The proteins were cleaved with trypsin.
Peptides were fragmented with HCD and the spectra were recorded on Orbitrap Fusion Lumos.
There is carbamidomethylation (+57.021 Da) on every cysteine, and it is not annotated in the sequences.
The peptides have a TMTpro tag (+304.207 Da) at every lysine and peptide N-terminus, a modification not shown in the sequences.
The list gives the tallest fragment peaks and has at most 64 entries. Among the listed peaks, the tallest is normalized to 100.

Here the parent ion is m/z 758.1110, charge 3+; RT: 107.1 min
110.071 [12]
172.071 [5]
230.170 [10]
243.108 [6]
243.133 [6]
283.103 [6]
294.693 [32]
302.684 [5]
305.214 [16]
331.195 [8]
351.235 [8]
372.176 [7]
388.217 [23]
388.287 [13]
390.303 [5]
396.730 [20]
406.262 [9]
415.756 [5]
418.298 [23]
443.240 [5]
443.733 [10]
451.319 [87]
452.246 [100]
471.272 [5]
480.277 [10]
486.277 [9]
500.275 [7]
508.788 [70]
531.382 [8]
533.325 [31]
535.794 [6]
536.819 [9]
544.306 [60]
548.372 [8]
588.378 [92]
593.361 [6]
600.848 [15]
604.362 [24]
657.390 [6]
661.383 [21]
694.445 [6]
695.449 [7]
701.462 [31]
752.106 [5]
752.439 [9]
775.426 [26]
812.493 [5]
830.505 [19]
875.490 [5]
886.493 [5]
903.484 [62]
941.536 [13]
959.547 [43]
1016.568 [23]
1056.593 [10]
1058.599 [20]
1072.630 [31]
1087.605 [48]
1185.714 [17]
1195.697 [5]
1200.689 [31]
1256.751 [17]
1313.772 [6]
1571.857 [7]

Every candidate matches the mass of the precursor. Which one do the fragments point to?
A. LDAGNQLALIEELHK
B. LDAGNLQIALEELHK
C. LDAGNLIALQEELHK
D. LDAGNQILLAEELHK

A. Tally of matched b and y ions: 25 for A, 21 for B, 22 for C and 19 for D.

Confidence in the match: confident
Assignments:
* 110.07 = Imm-H
* 172.07 = int GN
* 243.11 = int NQ
* 243.13 = int IE
* 294.69 = y2++
* 305.21 = whole tag
* 351.24 = y3++
* 372.18 = int IEE
* 390.30 = a1
* 415.76 = y4++
* 418.30 = b1
* 451.32 = y1
* 471.27 = y5-H2O++
* 480.28 = y5++
* 533.33 = b2
* 536.82 = y6++
* 588.38 = y2
* 593.36 = y7++
* 604.36 = b3
* 661.38 = b4
* 701.46 = y3
* 752.11 = p-H2O+++
* 752.44 = p-NH3+++
* 775.43 = b5
* 812.49 = y4-H2O
* 830.51 = y4
* 875.49 = a6
* 903.48 = b6
* 941.54 = y5-H2O
* 959.55 = y5
* 1016.57 = b7
* 1072.63 = y6
* 1087.61 = b8
* 1185.71 = y7
* 1200.69 = b9
* 1256.75 = y8
* 1313.77 = b10
* 1571.86 = b12